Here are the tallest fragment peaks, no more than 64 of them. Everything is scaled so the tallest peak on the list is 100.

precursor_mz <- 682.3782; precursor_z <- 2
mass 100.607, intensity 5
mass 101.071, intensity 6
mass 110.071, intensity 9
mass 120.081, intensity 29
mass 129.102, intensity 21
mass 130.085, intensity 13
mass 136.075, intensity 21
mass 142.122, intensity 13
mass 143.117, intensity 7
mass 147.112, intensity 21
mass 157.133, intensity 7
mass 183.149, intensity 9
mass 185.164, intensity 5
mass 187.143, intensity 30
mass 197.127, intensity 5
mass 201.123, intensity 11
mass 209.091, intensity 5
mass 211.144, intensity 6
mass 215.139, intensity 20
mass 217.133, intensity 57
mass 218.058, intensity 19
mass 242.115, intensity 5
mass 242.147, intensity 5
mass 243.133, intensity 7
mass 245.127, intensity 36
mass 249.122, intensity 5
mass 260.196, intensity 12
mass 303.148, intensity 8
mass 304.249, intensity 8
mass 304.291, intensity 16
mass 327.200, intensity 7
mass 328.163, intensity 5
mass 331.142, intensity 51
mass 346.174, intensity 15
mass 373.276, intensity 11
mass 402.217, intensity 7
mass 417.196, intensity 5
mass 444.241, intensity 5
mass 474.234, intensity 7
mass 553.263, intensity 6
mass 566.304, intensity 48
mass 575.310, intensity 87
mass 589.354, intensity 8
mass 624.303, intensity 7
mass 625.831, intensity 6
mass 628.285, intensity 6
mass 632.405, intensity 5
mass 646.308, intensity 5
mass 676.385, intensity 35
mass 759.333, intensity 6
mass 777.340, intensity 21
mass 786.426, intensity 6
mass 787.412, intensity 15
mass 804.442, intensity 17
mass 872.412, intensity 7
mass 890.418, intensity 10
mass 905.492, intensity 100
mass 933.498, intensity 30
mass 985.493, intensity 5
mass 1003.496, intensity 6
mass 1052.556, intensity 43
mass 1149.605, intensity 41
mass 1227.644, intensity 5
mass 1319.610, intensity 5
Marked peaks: 905.492 y8; 575.310 y10^2; 217.133 int. PF-CO; 566.304 y10-H2O^2; 1052.556 y9; 1149.605 y10; 245.127 int. PF; 676.385 y6; 187.143 a2; 120.081 imm. F; 147.112 y1; 129.102 y1-H2O; 215.139 b2; 804.442 y7; 346.174 int. TPF; 787.412 y7-NH3; 130.085 y1-NH3; 260.196 y2; 373.276 y3; 589.354 y5; 474.234 int. PFTQ; 786.426 y7-H2O; 625.831 y11^2; 101.071 imm. Q; 249.122 int. FT; 328.163 int. TPF-H2O; 197.127 b2-H2O; 417.196 int. STDI; 444.241 y8-H2O^2
Rank 1: LTPFTQSTDILK, 99%
Formula: C62H102N14O20
Theoretical neutral mass: 1362.7395 Da
Intensity explained: 67%
Bond coverage: 10 of 11
Organism: Toxoplasma gondii
Measured neutral mass: 1362.742 Da
Residues the ladder does not order: T8-D9

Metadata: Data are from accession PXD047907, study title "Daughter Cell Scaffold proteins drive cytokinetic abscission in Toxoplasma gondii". Biological source: Toxoplasma gondii GT1. Sample details: material: tachyzoites. Proteolysis: trypsin. Instrument | Q Exactive.